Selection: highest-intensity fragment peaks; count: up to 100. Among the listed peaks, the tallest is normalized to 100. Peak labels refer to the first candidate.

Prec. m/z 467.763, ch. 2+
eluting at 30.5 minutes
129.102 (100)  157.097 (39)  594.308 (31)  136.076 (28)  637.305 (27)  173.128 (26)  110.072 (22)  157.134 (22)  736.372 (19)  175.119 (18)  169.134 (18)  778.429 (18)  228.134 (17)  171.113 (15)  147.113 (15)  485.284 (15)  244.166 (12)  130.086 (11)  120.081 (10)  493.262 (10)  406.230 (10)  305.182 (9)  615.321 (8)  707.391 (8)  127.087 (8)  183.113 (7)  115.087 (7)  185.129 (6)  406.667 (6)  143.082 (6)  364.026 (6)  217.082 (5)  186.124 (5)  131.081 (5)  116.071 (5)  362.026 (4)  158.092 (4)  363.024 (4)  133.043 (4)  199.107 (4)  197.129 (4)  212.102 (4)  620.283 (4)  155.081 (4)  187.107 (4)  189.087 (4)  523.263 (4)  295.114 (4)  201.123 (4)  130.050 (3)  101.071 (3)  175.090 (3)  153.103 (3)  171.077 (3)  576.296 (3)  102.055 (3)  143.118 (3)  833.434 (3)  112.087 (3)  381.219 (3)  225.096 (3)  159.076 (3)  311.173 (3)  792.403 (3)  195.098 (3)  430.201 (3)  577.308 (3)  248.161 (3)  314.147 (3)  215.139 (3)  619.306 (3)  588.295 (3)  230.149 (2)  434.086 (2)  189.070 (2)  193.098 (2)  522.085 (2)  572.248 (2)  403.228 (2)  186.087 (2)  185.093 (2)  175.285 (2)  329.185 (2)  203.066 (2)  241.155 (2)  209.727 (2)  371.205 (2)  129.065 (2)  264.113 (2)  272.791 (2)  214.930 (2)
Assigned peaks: 129.102 is a2+, 130.086 is y1-NH3+, 147.113 is y1+, 157.097 is b2+, 228.134 is b3+, 230.149 is y2-H2O+, 248.161 is y2+, 305.182 is y3+, 406.230 is y4+, 493.262 is y5+, 576.296 is y6-H2O+, 594.308 is y6+, 707.391 is y7+, 778.429 is y8+
Best match: GVAITSTGTK (99%)
Intensity explained: 37% | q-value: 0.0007 | Specificity: one end was not made by the enzyme

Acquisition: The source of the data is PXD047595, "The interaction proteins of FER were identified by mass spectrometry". The biological source of the sample is Arabidopsis thaliana. Bead-bound IP proteins denatured in GdmCl, filter-aided (10 kDa) trypsin digestion, C18 StageTip desalting; nano-LC C18 90 min gradient on Q Exactive Plus, top-20 DDA HCD. The proteins underwent trypsin digestion. Fragmentation: HCD; instrument: Q Exactive Plus.